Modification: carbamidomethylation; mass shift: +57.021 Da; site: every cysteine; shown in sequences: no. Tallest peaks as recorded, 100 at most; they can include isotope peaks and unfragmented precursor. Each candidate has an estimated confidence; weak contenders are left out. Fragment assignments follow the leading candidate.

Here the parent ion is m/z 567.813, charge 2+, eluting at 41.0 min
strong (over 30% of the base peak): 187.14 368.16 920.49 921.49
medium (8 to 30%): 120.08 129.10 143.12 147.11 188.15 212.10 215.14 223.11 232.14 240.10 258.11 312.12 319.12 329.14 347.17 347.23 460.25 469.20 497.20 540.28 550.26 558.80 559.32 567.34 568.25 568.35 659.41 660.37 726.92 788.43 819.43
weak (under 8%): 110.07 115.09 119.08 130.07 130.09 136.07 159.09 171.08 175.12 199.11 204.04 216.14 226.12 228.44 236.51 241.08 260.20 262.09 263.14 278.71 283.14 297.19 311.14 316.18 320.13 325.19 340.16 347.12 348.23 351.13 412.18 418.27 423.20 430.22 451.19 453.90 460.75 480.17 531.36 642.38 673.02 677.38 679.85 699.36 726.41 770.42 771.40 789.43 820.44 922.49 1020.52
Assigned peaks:
* 187.14 = a2
* 920.49 = y8
* 921.49 = y8 13C
* 819.43 = y7
* 215.14 = b2
* 659.41 = y6
* 147.11 = y1
* 129.10 = y1-H2O
* 558.80 = parent-H2O++
* 347.23 = y3
* 188.15 = a2 13C
* 820.44 = y7 13C
* 418.27 = y4
* 260.20 = y2
* 531.36 = y5
* 922.49 = y8 13C2
* 642.38 = y6-NH3
* 216.14 = b2 13C
* 130.09 = y1-NH3
* 316.18 = b3
* 348.23 = y3 13C
Top candidate: TLTCQLASLK
ID confidence: high
Alternative assignments: none
PTMs: only the fixed ones
Formula: C48H87N13O16S
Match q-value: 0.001
Observed mass: 1133.611 Da

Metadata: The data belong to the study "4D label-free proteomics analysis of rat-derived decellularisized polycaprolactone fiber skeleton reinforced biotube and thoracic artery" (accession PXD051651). Origin (species): Rattus norvegicus. Sample conditions: material: decellularized polycaprolactone fiber reinforced biotube. The protease used was trypsin. Mass spectrometer: Orbitrap Fusion. Fragmentation method: HCD.